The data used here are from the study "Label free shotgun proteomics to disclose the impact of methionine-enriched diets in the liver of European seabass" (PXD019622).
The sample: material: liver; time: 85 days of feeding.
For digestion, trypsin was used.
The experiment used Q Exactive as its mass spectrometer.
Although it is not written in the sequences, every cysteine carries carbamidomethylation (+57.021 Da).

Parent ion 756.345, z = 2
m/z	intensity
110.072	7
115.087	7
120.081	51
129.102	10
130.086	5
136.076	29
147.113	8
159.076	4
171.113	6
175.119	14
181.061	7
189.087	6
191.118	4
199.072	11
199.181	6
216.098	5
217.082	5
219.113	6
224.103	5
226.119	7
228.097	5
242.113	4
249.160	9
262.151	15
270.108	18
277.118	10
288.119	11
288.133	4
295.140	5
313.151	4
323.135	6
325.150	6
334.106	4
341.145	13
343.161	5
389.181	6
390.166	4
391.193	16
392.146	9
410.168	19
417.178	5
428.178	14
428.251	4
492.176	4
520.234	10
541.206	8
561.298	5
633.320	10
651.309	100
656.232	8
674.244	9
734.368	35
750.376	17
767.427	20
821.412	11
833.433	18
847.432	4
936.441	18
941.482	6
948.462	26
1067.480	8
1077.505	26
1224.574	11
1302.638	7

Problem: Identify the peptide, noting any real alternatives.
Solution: ESAFEDVTLESER (very strong, 99%)

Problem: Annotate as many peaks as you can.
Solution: 175.119 is y(1) | 391.193 is y(3) | 520.234 is y(4) | 633.320 is y(5) | 734.368 is y(6) | 833.433 is y(7) | 948.462 is y(8) | 1077.505 is y(9) | 1224.574 is y(10) | 217.082 is b(2) | 288.119 is b(3) | 199.072 is b(2)-H2O | 270.108 is b(3)-H2O | 417.178 is b(4)-H2O | 189.087 is a(2) | 392.146 is internal FED | 120.081 is F immonium

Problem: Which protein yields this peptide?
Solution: Pre-mRNA-processing factor 40 homolog A (prpf40a, A0A8C4DKJ6), residues 694 to 706.

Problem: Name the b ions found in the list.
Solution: b2 and b3.

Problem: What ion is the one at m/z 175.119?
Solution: At m/z 175.119 the ion is y(1), which denotes the last residue (R), charge 1+.

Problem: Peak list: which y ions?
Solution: y1, y3, y4, y5, y6, y7, y8, y9 and y10.